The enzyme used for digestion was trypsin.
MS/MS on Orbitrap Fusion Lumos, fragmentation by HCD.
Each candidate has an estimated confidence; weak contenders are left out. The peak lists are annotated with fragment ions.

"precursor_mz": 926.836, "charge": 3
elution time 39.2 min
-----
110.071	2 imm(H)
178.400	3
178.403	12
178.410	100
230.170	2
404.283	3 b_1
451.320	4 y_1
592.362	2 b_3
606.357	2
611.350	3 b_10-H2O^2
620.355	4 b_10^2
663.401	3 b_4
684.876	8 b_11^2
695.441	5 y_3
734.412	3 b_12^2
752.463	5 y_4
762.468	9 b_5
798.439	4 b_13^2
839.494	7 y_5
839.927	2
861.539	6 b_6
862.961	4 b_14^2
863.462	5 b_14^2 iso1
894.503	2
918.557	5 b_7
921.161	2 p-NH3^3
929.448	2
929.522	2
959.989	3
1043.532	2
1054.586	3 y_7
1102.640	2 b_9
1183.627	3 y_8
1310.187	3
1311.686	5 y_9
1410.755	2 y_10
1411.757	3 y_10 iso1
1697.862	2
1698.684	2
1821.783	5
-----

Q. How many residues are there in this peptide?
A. It has 21 residues.

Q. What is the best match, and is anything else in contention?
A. [TMTpro]-VTSAVVGPSHEVQEQSSGPFK[TMTpro] (0.99)

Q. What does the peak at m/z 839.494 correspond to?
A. Ion: y_5. m/z: 839.494. Corresponds to the last 5 residues (SGPFK), charge 1+.

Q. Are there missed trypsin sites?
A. Missed sites: 0.